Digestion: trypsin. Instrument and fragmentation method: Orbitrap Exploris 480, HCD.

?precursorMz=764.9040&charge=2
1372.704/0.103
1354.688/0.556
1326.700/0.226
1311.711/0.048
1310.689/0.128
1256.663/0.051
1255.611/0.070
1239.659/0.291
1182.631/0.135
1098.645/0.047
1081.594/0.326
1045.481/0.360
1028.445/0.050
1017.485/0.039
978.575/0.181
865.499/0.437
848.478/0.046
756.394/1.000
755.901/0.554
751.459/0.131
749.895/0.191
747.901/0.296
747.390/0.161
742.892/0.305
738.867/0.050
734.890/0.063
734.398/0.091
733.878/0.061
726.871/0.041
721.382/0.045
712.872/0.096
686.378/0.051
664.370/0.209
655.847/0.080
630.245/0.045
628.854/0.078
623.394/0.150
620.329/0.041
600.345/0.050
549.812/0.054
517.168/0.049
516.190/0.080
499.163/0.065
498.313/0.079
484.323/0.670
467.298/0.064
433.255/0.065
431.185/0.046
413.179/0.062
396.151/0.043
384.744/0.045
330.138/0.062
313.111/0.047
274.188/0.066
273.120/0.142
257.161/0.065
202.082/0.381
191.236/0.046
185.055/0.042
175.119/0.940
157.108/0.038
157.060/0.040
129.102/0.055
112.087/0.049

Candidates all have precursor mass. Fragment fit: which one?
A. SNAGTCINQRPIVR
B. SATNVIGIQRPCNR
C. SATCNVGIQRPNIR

Candidate A. Matching b and y ions: 16 for A, 3 for B and 3 for C.

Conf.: 99%
Assignments:
112.087: imm(R-NH3)
157.108: y1-H2O
175.119: y1
185.055: b2-NH3
202.082: b2
257.161: y2-NH3
273.120: b3
274.188: y2
313.111: b4-NH3
330.138: b4
413.179: b5-H2O
431.185: b5
433.255: y7-NH3++
467.298: y4-NH3
484.323: y4
498.313: y8++
516.190: b6-H2O
517.168: b6-NH3
549.812: y9++
600.345: y10++
620.329: y11-NH3++
623.394: y5-NH3
628.854: y11++
630.245: b7-NH3
655.847: y12-NH3++
664.370: y12++
712.872: y13-NH3++
721.382: y13++
751.459: y6-NH3
755.901: precursor-H2O++
756.394: precursor-NH3++
865.499: y7-NH3
978.575: y8-NH3
1017.485: a10
1028.445: b10-NH3
1045.481: b10
1081.594: y9-NH3
1182.631: y10-NH3
1239.659: y11-NH3
1255.611: b12
1310.689: y12-NH3
1326.700: a13
1354.688: b13